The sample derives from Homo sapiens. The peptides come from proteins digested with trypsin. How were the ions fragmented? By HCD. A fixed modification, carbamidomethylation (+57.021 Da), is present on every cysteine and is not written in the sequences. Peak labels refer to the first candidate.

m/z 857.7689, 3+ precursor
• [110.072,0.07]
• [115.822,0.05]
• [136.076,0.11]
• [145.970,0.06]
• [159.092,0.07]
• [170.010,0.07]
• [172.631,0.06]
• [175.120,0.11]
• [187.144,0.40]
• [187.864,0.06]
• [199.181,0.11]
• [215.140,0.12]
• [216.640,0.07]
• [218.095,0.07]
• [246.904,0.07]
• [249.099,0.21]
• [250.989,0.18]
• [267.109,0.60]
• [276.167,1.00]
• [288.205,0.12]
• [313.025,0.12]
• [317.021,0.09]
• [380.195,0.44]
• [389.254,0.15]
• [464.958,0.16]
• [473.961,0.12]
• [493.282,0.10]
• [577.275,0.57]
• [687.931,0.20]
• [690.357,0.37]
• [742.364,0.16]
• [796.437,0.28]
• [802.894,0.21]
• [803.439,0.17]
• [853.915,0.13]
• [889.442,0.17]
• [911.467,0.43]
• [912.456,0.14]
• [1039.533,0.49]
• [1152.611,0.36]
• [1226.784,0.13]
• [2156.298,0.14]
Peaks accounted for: 175.120 = y1 +R | 288.205 = y2 +L | 389.254 = y3 +T | 796.437 = y6 +YML | 911.467 = y7 +D | 1039.533 = y8 +Q | 1152.611 = y9 +L | 215.140 = b2 +TI | 742.364 = b7-H2O | 187.144 = a2 | 136.076 = immonium Y
Best match: TISESELSASATELLQDYMLTLR (90%)
Formula: C110H183N27O41S
Theoretical neutral mass: 2570.2785 Da
Error: +2.5 ppm
Cleavages seen: 8 of 22
Source protein: Cerebral cavernous malformations 2 protein (CCM2, Q9BSQ5)
Location: 285-307
Protein's organism: Homo sapiens
Neutral mass: 2570.285 Da